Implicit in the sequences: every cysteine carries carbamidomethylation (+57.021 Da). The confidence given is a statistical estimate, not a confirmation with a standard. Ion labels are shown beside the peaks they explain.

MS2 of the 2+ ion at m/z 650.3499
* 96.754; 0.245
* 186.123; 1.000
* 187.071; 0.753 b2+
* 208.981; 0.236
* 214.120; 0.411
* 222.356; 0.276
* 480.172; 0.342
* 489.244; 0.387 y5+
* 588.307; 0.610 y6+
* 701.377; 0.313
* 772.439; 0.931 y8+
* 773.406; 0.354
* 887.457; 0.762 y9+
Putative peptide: EGLLDALVEAGGR
Posterior probability: 90%
Calculated monoisotopic mass: 1298.6830 Da
Error: +1.7 ppm
Bonds covered: 5 of 12
Protein match: ABC transporter, ATP-binding/permease protein (SP_1358, A0A0H2UQR4)
Residues: 457-469
Measured neutral mass: 1298.685 Da
Order not shown by the fragments: E1-G2, A6-L7, E9-R13

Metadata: The sample comes from Streptococcus pneumoniae TIGR4. The study checks for ribosomal protein bL27 and its N-terminal processing in purified 70S ribosomes of Streptococcus pneumoniae. Ribosomes from wild-type TIGR4 are compared with those from a TIGR4 mutant lacking the Prp protease, one run each. Sample details: strain: TIGR4; material: purified 70S ribosome; genotype: wild type; extract: in-gel trypsin digest, three gel slices. Protease used: trypsin. The spectra were recorded on Q Exactive HF.